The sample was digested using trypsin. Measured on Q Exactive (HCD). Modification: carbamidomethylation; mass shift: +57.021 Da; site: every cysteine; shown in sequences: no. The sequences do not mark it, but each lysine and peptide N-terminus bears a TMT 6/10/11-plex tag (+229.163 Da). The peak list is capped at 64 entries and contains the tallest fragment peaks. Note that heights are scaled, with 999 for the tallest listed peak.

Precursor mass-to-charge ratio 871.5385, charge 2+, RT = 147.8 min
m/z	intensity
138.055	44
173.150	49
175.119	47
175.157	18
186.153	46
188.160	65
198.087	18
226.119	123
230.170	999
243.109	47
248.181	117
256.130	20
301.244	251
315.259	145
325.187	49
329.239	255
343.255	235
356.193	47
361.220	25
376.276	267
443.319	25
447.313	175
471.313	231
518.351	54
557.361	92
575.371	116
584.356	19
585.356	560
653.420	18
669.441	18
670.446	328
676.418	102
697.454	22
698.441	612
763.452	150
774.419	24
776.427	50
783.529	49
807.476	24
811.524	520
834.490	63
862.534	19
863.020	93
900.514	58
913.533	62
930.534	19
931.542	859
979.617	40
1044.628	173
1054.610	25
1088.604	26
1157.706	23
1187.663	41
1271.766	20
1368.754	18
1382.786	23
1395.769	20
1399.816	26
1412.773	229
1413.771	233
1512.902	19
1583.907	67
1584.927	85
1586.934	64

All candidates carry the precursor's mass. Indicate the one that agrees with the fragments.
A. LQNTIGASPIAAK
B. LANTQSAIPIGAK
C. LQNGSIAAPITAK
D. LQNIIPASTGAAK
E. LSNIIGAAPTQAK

Answer: D
Matched b and y fragment ions: 9 for A, 4 for B, 9 for C, 17 for D and 6 for E.

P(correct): 90%
What each peak is: 376.276 [y1]; 447.313 [y2]; 518.351 [y3]; 575.371 [y4]; 676.418 [y5]; 763.452 [y6]; 834.490 [y7]; 931.542 [y8]; 1044.628 [y9]; 1157.706 [y10]; 1399.816 [y12]; 343.255 [b1]; 471.313 [b2]; 585.356 [b3]; 698.441 [b4]; 811.524 [b5]; 979.617 [b7]; 913.533 [y8-H2O]; 1382.786 [y12-NH3]; 315.259 [a1]; 443.319 [a2]; 557.361 [a3]; 670.446 [a4]; 783.529 [a5]; 862.534 [prec-H2O++]; 863.020 [prec-NH3++]; 243.109 [int QN]; 256.130 [int PAS]; 356.193 [int QNI]; 230.170 [tag ion]